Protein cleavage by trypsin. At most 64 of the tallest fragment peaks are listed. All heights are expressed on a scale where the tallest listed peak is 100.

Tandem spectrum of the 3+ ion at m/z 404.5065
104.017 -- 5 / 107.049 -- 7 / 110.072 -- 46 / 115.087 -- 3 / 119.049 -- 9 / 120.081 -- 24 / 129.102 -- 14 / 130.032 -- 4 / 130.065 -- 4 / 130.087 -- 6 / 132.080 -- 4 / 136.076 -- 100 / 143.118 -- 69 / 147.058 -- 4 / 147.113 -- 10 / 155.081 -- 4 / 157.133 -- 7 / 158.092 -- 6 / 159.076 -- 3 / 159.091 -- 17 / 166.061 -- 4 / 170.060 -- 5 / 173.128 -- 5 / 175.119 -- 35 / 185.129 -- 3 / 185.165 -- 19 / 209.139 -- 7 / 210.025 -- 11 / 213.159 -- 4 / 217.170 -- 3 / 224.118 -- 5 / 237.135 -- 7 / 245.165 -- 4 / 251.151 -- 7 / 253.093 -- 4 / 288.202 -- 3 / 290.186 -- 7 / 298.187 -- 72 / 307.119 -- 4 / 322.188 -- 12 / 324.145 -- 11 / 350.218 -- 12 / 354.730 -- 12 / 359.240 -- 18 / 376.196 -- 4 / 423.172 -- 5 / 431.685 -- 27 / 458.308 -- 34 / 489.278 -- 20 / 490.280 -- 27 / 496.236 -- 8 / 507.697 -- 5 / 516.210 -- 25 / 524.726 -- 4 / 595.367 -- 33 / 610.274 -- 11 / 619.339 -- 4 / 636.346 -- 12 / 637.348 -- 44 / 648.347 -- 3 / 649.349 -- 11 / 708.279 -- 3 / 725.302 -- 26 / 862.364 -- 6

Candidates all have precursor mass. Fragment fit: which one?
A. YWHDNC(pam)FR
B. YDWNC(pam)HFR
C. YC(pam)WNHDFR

A, i.e. YWHDNC(pam)FR.

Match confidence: 90%
Fragment ions: 110.072 is imm(H), 120.081 is imm(F), 136.076 is imm(Y), 158.092 is y1-NH3, 159.091 is imm(W), 175.119 is y1, 322.188 is y2, 423.172 is y6-NH3(2+), 431.685 is y6(2+), 496.236 is y3, 516.210 is y7-NH3(2+), 524.726 is y7(2+), 610.274 is y4, 708.279 is y5-NH3, 725.302 is y5, 862.364 is y6